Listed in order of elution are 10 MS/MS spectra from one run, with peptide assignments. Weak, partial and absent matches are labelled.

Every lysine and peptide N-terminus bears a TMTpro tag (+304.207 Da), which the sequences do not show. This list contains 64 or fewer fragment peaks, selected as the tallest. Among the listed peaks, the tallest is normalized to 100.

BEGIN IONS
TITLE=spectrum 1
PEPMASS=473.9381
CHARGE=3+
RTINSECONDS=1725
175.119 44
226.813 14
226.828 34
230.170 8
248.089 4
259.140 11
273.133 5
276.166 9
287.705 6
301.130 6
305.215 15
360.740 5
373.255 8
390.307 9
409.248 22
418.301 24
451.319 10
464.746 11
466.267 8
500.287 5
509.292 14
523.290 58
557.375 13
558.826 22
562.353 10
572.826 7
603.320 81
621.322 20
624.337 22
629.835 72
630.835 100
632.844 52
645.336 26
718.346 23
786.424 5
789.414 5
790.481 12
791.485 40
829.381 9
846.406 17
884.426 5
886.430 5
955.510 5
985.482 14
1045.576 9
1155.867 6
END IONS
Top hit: IRQN[+0.9840]GGNVTR
How sure: very high
Precursor error: +0.7 ppm
Labelled peaks:
175.119	y1 +R
276.166	y2 +T
603.320	y6
718.346	y7 +N[+0.9840]
846.406	y8 +Q
418.301	b1 +I
287.705	b2++ +R
409.248	b4++ +QN[+0.9840]
466.267	b6++ +GG
1045.576	b7 +N
523.290	b7++
572.826	b8++ +V
259.140	y2-NH3
829.381	y8-NH3
985.482	y9-NH3
557.375	b2-NH3
390.307	a1
305.215	intact tag

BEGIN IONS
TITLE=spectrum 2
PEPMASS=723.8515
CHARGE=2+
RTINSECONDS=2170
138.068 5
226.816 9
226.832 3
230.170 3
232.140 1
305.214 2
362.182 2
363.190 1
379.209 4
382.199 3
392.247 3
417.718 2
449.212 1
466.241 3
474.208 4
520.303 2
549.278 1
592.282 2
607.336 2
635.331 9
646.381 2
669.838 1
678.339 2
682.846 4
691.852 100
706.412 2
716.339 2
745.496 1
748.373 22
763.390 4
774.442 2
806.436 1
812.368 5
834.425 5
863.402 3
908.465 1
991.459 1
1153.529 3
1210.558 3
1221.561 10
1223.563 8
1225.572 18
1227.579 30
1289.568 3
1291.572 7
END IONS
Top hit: SQN[+0.9840]GAAM[+15.9949]SFGR
How sure: high
Precursor error: -0.6 ppm
Labelled peaks:
232.140	y2 +GR
379.209	y3 +F
466.241	y4 +S
812.368	y8
392.247	b1 +S
520.303	b2 +Q
635.331	b3 +N[+0.9840]
763.390	b5 +GA
834.425	b6 +A
362.182	y3-NH3
449.212	y4-NH3
549.278	y5-CH4SO
748.373	y8-CH4SO
863.402	y9-CH4SO
991.459	y10-CH4SO
607.336	a3
806.436	a6
691.852	precursor-CH4SO++
305.214	intact tag

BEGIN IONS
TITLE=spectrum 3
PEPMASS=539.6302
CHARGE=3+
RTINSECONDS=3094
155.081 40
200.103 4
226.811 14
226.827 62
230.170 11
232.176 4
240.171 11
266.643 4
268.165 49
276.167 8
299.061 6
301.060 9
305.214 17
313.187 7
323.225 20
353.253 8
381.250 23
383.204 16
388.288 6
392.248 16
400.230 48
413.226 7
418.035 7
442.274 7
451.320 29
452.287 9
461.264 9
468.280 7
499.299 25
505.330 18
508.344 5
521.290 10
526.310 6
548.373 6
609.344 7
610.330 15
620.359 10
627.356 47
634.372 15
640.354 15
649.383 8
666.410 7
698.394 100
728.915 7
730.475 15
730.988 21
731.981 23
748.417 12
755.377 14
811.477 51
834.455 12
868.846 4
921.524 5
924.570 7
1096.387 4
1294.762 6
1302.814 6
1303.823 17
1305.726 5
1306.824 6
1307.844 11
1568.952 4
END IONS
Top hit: SIENLDNLHTR as its M+1 isotope
How sure: high
Labelled peaks:
276.167	y2 +TR
413.226	y3 +H
526.310	y4 +L
640.354	y5 +N
755.377	y6 +D
392.248	b1 +S
505.330	b2 +I
634.372	b3 +E
748.417	b4 +N
305.214	intact tag

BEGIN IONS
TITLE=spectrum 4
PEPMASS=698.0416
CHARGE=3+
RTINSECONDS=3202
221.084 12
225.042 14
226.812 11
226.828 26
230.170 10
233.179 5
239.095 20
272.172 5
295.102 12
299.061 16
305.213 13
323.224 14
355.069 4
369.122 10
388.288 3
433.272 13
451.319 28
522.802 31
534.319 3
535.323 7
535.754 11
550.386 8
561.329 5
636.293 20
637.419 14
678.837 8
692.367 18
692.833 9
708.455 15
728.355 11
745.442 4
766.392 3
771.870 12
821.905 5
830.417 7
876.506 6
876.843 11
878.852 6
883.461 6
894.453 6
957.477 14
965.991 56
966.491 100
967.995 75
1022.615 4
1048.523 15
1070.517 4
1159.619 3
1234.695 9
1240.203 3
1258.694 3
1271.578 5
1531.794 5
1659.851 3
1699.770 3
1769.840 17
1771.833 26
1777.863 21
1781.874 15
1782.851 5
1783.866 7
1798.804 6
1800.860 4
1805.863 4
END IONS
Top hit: QQSGEVDSNLASVK with a sodium ion in place of a proton (+21.982 Da) (unlocalised)
How sure: high
Labelled peaks:
451.319	y1 +K
550.386	y2 +V
637.419	y3 +S
708.455	y4 +A
1022.615	y7 +SNL
1159.619	y8 +D[+21.9819]
1258.694	y9 +V
1531.794	y12 +SGE
766.392	y12++
1659.851	y13 +Q
830.417	y13++
433.272	b1 +Q
561.329	b2 +Q
1070.517	b7
1271.578	b9 +SN
821.905	y13-NH3++
692.367	precursor-NH3+++
305.213	intact tag

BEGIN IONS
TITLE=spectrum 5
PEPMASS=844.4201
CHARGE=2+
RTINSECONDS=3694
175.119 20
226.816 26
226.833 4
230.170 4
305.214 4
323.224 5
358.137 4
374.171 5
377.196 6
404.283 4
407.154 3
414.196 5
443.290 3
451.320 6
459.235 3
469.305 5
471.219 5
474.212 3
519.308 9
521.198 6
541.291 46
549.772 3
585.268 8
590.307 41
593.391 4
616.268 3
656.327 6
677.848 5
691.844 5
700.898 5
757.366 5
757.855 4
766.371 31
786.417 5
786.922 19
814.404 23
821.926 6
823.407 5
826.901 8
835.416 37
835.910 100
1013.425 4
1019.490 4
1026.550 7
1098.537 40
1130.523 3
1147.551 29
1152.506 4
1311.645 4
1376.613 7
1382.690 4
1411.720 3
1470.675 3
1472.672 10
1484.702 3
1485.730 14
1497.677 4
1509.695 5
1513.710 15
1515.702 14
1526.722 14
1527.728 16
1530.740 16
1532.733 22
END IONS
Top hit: VDQLSNDVNAMR plus a sodium ion in place of a proton (+21.982 Da), site not determined
How sure: high
Labelled peaks:
175.119	y1 +R
377.196	y3 +AM
590.307	y5 +VN
1019.490	y9
1147.551	y10 +Q
404.283	b1 +V
541.291	b2 +D[+21.9819]
1098.537	b7
1311.645	b9 +VN
1382.690	b10 +A
474.212	y4-NH3
1130.523	y10-NH3
835.416	precursor-H2O++
835.910	precursor-NH3++
305.214	intact tag

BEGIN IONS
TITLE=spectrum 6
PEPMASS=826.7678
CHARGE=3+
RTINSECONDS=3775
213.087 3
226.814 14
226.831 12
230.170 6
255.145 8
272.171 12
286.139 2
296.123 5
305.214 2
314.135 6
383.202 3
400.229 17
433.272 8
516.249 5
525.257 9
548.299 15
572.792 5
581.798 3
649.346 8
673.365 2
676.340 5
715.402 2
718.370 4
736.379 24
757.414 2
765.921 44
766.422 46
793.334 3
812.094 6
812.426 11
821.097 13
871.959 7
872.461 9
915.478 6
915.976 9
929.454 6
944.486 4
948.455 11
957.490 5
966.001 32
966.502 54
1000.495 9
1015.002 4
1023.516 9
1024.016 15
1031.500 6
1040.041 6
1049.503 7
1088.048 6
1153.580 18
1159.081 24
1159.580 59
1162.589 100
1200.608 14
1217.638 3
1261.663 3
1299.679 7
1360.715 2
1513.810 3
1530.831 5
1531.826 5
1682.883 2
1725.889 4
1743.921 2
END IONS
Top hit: QDTSPDTLVVTANRFEQPR
How sure: very high
Precursor error: -0.8 ppm
Labelled peaks:
272.171	y2 +PR
400.229	y3 +Q
676.340	y5 +FE
1217.638	y10
715.402	y12++ +LV
1530.831	y13 +T
765.921	y13++
871.959	y15++ +PD
915.478	y16++ +S
966.001	y17++ +T
1023.516	y18++ +D
433.272	b1 +Q
548.299	b2 +D
649.346	b3 +T
736.379	b4 +S
948.455	b6 +PD
1049.503	b7 +T
1162.589	b8 +L
1261.663	b9 +V
1360.715	b10 +V
1040.041	b16++
255.145	y2-NH3
383.202	y3-NH3
929.454	y7-NH3
1000.495	y8-NH3
1200.608	y10-NH3
1299.679	y11-NH3
1513.810	y13-NH3
757.414	y13-NH3++
1725.889	y15-NH3
957.490	y17-NH3++
1015.002	y18-NH3++
718.370	b4-H2O
1031.500	b7-H2O
966.502	b15-H2O++
821.097	precursor-NH3+++
213.087	int PD
286.139	int TSP
296.123	int PDT-H2O
314.135	int PDT
305.214	intact tag
766.422	y13++ M+1
872.461	y15++ M+1
915.976	y16++ M+1
1024.016	y18++ M+1
1531.826	y13 M+1

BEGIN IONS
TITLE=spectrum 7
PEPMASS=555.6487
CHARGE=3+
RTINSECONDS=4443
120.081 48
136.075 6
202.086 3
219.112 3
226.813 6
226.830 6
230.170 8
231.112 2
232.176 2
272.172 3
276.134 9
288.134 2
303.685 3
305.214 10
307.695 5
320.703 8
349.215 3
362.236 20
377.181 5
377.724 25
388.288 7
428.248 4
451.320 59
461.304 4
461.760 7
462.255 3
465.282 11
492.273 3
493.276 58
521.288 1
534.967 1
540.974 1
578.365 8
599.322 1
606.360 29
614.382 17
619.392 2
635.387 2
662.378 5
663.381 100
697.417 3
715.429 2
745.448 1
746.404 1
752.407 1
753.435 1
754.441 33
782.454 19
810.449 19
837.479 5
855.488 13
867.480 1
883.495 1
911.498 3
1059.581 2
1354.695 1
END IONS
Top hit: GMLGFTGT[-18.0106]YK
How sure: high
Precursor error: -0.6 ppm
Labelled peaks:
451.320	y1 +K
614.382	y2 +Y
307.695	y2++
697.417	y3 +T[-18.0106]
349.215	y3++
754.441	y4 +G
377.724	y4++
855.488	y5 +T
428.248	y5++
1059.581	y7 +GF
362.236	b1 +G
493.276	b2 +M
606.360	b3 +L
663.381	b4 +G
810.449	b5 +F
911.498	b6 +T
837.479	y5-H2O
521.288	y7-H2O++
465.282	a2
578.365	a3
635.387	a4
782.454	a5
120.081	immonium F
136.075	immonium Y
305.214	intact tag

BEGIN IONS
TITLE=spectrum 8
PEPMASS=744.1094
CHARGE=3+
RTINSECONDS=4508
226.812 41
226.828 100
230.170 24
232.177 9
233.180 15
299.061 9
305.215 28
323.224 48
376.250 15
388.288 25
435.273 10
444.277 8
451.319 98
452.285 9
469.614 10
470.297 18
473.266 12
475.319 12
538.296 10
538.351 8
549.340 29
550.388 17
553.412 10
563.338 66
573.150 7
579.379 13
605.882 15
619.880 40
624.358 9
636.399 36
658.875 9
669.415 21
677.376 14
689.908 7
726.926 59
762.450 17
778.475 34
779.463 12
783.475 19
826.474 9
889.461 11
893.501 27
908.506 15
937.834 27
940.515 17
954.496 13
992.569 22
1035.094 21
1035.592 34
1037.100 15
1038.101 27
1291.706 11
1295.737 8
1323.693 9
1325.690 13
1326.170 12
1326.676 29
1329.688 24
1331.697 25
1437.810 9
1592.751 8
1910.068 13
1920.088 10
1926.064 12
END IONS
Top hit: KW[+15.9949]WIVDAAGQK
How sure: moderate
Other candidates: KWW[+15.9949]IVDAAGQK [very low]
Labelled peaks for the first candidate:
451.319	y1 +K
579.379	y2 +Q
636.399	y3 +G
778.475	y5 +AA
893.501	y6 +D
992.569	y7 +V
470.297	b2++ +KW[+15.9949]
563.338	b3++ +W
619.880	b4++ +I
669.415	b5++ +V
726.926	b6++ +D
762.450	b7++ +A
826.474	b9++ +AG
305.215	intact tag

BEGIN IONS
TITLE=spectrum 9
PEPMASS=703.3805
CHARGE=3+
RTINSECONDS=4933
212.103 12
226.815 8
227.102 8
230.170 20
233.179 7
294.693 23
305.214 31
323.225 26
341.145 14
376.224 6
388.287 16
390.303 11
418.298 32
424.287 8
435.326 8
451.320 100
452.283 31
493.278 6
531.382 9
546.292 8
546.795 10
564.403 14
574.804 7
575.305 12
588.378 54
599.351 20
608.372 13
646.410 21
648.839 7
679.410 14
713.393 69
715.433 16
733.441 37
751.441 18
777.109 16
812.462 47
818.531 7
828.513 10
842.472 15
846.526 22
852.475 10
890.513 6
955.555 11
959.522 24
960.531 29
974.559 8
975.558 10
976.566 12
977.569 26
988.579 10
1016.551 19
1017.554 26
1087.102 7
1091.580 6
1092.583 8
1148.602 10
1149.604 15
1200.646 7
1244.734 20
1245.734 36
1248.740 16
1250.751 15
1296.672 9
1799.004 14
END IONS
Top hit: FFNVFGPNEYHK as its M+1 isotope
How sure: very high
Labelled peaks:
451.320	y1 +K
588.378	y2 +H
294.693	y2++
751.441	y3 +Y
376.224	y3++
1091.580	y6 +PNE
546.292	y6++
1148.602	y7 +G
574.804	y7++
452.283	b1 +F
599.351	b2 +F
713.393	b3 +N
812.462	b4 +V
959.522	b5 +F
1016.551	b6 +G
424.287	a1
341.145	int PNE
305.214	intact tag
546.795	y6++ M+1
575.305	y7++ M+1
960.531	b5 M+1
1017.554	b6 M+1
1092.583	y6 M+1
1149.604	y7 M+1

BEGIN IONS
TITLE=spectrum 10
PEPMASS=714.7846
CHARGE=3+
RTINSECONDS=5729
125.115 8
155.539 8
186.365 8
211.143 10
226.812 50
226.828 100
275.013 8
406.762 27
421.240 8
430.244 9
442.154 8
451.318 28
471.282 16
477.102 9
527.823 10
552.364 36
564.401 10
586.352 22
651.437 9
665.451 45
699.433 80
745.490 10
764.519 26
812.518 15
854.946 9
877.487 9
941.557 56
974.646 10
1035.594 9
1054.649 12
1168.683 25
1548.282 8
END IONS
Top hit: D[-18.0106]LALIEINPLVITK
How sure: high
Precursor error: -0.0 ppm
Labelled peaks:
451.318	y1 +K
552.364	y2 +T
665.451	y3 +I
764.519	y4 +V
974.646	y6 +PL
586.352	b3 +D[-18.0106]LA
699.433	b4 +L
812.518	b5 +I
941.557	b6 +E
1054.649	b7 +I
1168.683	b8 +N
211.143	int PL

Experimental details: Cleaved with trypsin. The peptides were measured on Orbitrap Fusion Lumos.